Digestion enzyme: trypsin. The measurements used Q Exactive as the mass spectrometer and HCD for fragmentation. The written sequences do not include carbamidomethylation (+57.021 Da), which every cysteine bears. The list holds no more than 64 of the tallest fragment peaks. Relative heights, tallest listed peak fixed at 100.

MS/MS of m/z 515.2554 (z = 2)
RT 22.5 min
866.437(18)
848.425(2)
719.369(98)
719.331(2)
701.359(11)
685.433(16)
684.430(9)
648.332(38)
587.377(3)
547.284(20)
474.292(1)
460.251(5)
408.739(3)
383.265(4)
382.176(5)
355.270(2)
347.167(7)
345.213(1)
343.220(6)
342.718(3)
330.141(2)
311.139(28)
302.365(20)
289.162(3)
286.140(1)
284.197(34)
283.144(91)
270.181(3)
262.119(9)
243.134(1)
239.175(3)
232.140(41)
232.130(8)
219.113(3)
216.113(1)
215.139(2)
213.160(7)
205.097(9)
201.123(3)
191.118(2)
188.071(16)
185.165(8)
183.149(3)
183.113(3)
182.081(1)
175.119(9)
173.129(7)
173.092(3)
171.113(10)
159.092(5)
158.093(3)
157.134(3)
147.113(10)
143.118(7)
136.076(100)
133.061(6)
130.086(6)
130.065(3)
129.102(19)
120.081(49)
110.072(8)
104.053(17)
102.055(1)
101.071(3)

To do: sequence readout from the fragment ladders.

Precursor m/z = 515.2554, charge = 2+, neutral mass = 1028.496 Da.

From the C-terminus, the y series, with water plus one proton (19.018) as its origin:
y1 175.119: +156.101 = R
y2 232.140: +57.021 = G
y3 347.167: +115.027 = possibly D
y4 460.251: +113.084 = L/I
y5 547.284: +87.033 = S
y6 648.332: +101.048 = T
y7 719.369: +71.037 = A
y8 866.437: +147.068 = F
From the last y ion up to MH+: 163.07 = Y

Beginning at a proton (1.007), read the b ions from the N-terminus:
b2 311.139: +310.132 = a gap (could be F + Y, in either order)
b3 382.176: +71.037 = A

Combined: YFATSL<115.027>GR. These steps give only the mass of each gap. Any L could be I.

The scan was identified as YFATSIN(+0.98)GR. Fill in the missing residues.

- N(+0.98): calculated 115.027, observed 115.027
Whole peptide: calculated 1028.493 Da, measured 1028.496.

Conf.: 99%
Fragment annotation:
120.081 imm(F)
136.076 imm(Y)
158.093 y1-NH3
173.092 internal-AT
173.129 internal-SI-CO
175.119 y1
183.113 internal-SI-H2O
191.118 internal-FA-CO
201.123 internal-SI
219.113 internal-FA
232.140 y2
283.144 a2
286.140 internal-IN(+0.98)G
311.139 b2
330.141 y3-NH3
347.167 y3
382.176 b3
460.251 y4
547.284 y5
648.332 y6
701.359 y7-H2O
719.369 y7
848.425 y8-H2O
866.437 y8